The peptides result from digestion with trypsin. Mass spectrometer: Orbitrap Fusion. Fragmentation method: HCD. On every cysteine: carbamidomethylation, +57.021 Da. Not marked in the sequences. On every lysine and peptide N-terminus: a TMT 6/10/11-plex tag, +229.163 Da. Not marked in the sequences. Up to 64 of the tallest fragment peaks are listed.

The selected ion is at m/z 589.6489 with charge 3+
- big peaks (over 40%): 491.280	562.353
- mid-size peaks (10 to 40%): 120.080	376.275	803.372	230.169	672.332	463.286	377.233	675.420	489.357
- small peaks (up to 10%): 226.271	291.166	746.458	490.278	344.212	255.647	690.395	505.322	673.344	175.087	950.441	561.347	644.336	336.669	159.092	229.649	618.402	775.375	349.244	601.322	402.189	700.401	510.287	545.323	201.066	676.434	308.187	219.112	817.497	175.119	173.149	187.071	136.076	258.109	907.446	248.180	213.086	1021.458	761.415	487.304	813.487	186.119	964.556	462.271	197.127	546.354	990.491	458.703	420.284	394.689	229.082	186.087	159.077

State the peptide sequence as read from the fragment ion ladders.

The precursor at m/z 589.6489, charge 3+, has a neutral mass of 1765.925 Da.

y fragments, read from the C-terminus, starting with one water and one proton (19.018):
y1 376.275: +357.257 = K(+229.16)
y2 489.357: +113.082 = L/I
y3 618.402: +129.045 = E
y4 675.420: +57.018 = G
y5 746.458: +71.038 = A
y6 817.497: +71.039 = A
y7 964.556: +147.059 = F
Delta (MH+ - last y): 802.38 = an open gap

We read the b series from the N-terminus, starting from a proton (1.007):
b1 344.212: +343.205 = N with the terminal +229.16
b ion 672.332: +328.120 = an open gap
b ion 803.372: +131.040 = M
b ion 950.441: +147.069 = F

From these steps alone: N[328.120 Da]MFAAGELK. Leu and Ile weigh the same, so both are written L.

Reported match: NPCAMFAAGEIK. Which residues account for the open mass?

PC[+57.0215]A weighs 328.121, for the gap of 328.120.
Total: 1765.926 Da calculated, 1765.925 Da from the precursor.

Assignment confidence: 0.99
Assignments: F immonium = 120.080, intact tag = 230.169, internal AGE = 258.109, b1 = 344.212, y1 = 376.275, y2 = 489.357, y3 = 618.402, a4 = 644.336, b4 = 672.332, y4 = 675.420, y5 = 746.458, a5 = 775.375, b5 = 803.372, y6 = 817.497, b6 = 950.441, y7 = 964.556